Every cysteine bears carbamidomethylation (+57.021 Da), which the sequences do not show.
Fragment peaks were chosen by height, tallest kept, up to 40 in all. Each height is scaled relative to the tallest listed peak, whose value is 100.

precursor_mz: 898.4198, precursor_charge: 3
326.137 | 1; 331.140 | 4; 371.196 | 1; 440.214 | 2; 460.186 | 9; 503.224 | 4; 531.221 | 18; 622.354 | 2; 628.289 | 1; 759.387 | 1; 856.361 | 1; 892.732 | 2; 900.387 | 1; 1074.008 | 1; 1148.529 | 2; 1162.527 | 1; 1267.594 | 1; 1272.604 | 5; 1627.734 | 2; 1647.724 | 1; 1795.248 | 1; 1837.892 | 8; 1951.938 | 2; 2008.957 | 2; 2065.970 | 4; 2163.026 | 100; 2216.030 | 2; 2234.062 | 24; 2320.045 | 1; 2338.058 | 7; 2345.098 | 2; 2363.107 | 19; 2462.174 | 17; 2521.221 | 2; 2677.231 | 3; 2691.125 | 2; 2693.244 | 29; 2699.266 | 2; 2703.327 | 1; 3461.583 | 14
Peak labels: y8 = 759.387 | y13 = 1267.594 | y16 +CSL = 1627.734 | y18 +PI = 1837.892 | y19 +N = 1951.938 | y20 +G = 2008.957 | y21 +G = 2065.970 | y22 +P = 2163.026 | y23 +A = 2234.062 | y24 +E = 2363.107 | y25 +V = 2462.174 | b3 +ACV = 331.140 | b4 +E = 460.186 | b5 +A = 531.221 | b9 = 856.361 | y23-H2O = 2216.030 | y24-H2O = 2345.098 | a5 = 503.224 | precursor-NH3^3 = 892.732 | precursor = 2693.244
Call: ACVEAPGGNPICSLHDQGAGGN[Deamidated]GNVLK (65%) / ACVEAPGGNPICSLHDQGAGGNGN[Deamidated]VLK (15%)

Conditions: The sample was taken from Mus musculus. Experimental condition: material: sperm from caudal epididymis; time: 8 weeks old; multiplexed genotypes: Tmem232 knockout and wild type. Enzymatic digestion was performed using trypsin. Acquisition instrument: timsTOF Pro. Multiply charged fragments may be listed at their singly charged m/z, since the data were charge-deconvoluted.